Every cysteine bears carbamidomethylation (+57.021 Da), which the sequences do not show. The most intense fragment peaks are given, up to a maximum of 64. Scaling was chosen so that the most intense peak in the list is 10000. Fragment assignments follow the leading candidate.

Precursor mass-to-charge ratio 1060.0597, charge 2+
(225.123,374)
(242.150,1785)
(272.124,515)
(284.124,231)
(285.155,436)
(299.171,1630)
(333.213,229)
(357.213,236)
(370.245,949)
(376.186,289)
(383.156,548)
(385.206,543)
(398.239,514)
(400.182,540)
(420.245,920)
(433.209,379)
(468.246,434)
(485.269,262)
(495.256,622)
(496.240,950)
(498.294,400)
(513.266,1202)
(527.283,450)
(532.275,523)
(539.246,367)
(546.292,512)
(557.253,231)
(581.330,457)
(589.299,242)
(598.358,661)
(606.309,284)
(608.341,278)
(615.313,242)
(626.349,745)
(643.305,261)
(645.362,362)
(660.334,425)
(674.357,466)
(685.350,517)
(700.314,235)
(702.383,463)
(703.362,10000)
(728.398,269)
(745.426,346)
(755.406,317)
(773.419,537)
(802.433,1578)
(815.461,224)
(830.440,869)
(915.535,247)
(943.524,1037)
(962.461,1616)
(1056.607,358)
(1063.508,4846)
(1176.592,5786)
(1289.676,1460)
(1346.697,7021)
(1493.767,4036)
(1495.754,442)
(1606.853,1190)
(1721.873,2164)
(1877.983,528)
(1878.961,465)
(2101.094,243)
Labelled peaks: 333.213: y3 +SVK | 420.245: y4 +S | 606.309: y6 +GE | 703.362: y7 +P | 802.433: y8 +V | 962.461: y9 +C | 1063.508: y10 +T | 1176.592: y11 +I | 1289.676: y12 +I | 1346.697: y13 +G | 1493.767: y14 +F | 1606.853: y15 +L | 1721.873: y16 +D | 1877.983: y18 +GV | 242.150: b2 +LQ | 299.171: b3 +G | 398.239: b4 +V | 513.266: b5 +D | 626.349: b6 +L | 773.419: b7 +F | 830.440: b8 +G | 943.524: b9 +I | 1056.607: b10 +I | 685.350: y7-H2O | 225.123: b2-NH3 | 495.256: b5-H2O | 496.240: b5-NH3 | 608.341: b6-H2O | 755.406: b7-H2O | 370.245: a4 | 485.269: a5 | 598.358: a6 | 745.426: a7 | 915.535: a9 | 272.124: internal GVD | 284.124: internal PGE | 285.155: internal QGV | 376.186: internal DLF | 385.206: internal GVDL | 400.182: internal QGVD | 433.209: internal DLFG | 557.253: internal PGESSV
Suggested sequence: LQGVDLFGIITCVPGESSVK
Chance of being right: 99%
Also possible: none
Modified residues: only the fixed ones | Molecular formula: C94H155N23O30S | Calculated monoisotopic mass: 2118.1031 Da | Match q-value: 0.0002

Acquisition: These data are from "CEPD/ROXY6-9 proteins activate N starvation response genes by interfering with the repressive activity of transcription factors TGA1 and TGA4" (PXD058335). Material from Arabidopsis thaliana was analysed. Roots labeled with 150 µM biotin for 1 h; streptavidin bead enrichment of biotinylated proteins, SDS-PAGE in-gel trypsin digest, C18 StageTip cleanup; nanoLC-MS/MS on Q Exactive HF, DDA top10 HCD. Digested with trypsin. The instrument used was Q Exactive HF. Charge deconvolution was applied to those fragments whose charge was readable.